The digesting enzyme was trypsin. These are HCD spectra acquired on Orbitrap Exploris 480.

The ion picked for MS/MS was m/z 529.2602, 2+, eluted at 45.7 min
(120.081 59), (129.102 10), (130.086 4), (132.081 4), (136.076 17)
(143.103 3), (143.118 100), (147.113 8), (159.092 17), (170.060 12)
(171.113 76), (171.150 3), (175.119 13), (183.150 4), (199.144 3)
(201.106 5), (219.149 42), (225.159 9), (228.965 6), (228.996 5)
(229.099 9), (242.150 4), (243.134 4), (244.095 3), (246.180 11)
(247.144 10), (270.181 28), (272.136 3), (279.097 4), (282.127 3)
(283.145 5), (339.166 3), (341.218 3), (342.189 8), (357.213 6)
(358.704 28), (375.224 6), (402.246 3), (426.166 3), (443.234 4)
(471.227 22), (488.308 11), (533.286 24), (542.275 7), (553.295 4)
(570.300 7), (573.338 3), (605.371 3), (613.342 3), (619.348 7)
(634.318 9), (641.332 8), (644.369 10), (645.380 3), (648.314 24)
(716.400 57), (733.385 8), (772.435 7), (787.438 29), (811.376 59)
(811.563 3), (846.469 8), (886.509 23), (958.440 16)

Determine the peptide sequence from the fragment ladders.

Precursor: m/z 529.2602; charge: 2+; neutral mass: 1056.506 Da.

Stepping through the y ions from the C-terminus, beginning from water plus a proton (19.018):
y1 175.119: +156.101 = R
y3 402.246: +227.127 = a gap that may be A + R, or L/I + N, or Q + V (this step gives no order)
y4 533.286: +131.040 = M
y5 648.314: +115.028 = D
y6 811.376: +163.062 = Y
y7 958.440: +147.064 = F
The last y ion falls 99.07 short of MH+, which corresponds to V

Result: VFYDM[gap 227.127]R, incomplete where a mass is shown.

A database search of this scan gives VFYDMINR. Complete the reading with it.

Gap 227.127 -> IN (227.127)
Its calculated mass is 1056.506 Da, and the precursor gives 1056.506.

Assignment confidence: secure
Matched peaks: 120.081 (Imm-F), 136.076 (Imm-Y), 175.119 (y1), 219.149 (a2), 247.144 (b2), 272.136 (y2-NH3), 402.246 (y3), 426.166 (int(FYD)), 533.286 (y4), 648.314 (y5), 811.376 (y6), 958.440 (y7)
Likely also present: AVVAPMLEVK, 2+, precursor 528.81. Ions: 147.113 (y1), 171.113 (b2), 246.180 (y2), 270.181 (b3), 341.218 (b4), 375.224 (y3), 488.308 (y4), 619.348 (y5), 716.400 (y6), 787.438 (y7), 886.509 (y8)